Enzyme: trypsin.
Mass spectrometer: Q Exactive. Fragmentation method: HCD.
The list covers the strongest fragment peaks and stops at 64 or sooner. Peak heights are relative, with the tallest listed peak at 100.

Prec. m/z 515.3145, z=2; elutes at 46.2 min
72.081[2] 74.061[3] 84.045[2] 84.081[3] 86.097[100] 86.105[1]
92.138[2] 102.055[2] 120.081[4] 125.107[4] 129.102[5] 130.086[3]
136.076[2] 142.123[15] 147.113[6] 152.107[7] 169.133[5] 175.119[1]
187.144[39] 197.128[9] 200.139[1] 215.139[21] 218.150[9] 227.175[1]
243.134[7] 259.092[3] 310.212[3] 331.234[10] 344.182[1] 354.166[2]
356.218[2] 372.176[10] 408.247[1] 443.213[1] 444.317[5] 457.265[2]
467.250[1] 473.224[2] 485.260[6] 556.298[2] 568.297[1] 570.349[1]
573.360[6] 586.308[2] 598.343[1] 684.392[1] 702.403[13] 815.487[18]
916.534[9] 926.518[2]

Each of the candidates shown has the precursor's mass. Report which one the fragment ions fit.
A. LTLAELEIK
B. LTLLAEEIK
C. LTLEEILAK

LTLEEILAK, option C.

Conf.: 0.99
Peaks accounted for: {"74.061": "T immonium", "84.045": "E-H2O immonium", "84.081": "K-NH3 immonium", "86.097": "L/I immonium", "102.055": "E immonium", "129.102": "y1-H2O", "130.086": "y1-NH3", "147.113": "y1", "187.144": "a2", "197.128": "b2-H2O", "200.139": "y2-H2O", "215.139": "b2", "218.150": "y2", "227.175": "internal IL", "243.134": "internal LE", "259.092": "internal EE", "310.212": "b3-H2O", "331.234": "y3", "344.182": "internal TLE", "354.166": "internal LEE-H2O", "356.218": "internal EIL", "372.176": "internal LEE", "408.247": "y7^2", "444.317": "y4", "457.265": "b4", "473.224": "internal TLEE", "485.260": "internal LEEI", "568.297": "b5-H2O", "573.360": "y5", "586.308": "b5", "684.392": "y6-H2O", "702.403": "y6", "815.487": "y7", "916.534": "y8"}